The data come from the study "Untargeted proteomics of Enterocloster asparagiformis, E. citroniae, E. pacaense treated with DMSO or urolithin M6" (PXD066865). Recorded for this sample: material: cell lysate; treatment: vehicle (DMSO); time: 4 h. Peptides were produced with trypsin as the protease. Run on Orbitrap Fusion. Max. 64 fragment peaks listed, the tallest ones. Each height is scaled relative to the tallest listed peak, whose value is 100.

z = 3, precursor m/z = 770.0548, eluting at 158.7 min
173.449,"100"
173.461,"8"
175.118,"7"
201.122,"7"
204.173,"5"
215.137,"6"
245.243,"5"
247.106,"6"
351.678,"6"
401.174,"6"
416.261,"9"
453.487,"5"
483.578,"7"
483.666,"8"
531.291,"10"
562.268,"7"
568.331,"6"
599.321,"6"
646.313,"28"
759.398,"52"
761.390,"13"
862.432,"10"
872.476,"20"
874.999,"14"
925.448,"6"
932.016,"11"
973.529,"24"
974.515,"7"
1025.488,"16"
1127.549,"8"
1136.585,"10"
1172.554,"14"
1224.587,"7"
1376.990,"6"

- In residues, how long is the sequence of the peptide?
  It has 20 residues.

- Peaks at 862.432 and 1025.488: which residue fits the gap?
  It works out to 163.056, which fits tyrosine (Y) (residue mass 163.063).

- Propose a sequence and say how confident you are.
  - KFEDAGITYFYTLIDDAVAR, 0.99

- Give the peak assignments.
  175.118: y1; 215.137: int. IT; 416.261: y4; 531.291: y5; 646.313: y6; 759.398: y7; 761.390: b7; 862.432: b8; 872.476: y8; 973.529: y9; 1025.488: b9; 1136.585: y10; 1172.554: b10

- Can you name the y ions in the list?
  y1, y4, y5, y6, y7, y8, y9 and y10.

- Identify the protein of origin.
  Isocitrate dehydrogenase [NADP] (ABID13_001012, A0ABV2FTQ0, Enterocloster citroniae), residues 236 to 255; the same sequence is also encoded elsewhere (other genes: 1).

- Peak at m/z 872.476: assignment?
  The peak at m/z 872.476 is assigned to y8, which represents the last 8 residues (LIDDAVAR), charge 1+.

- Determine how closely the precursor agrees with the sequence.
  From the calculated m/z, 770.0547, an error of +0.1 ppm follows.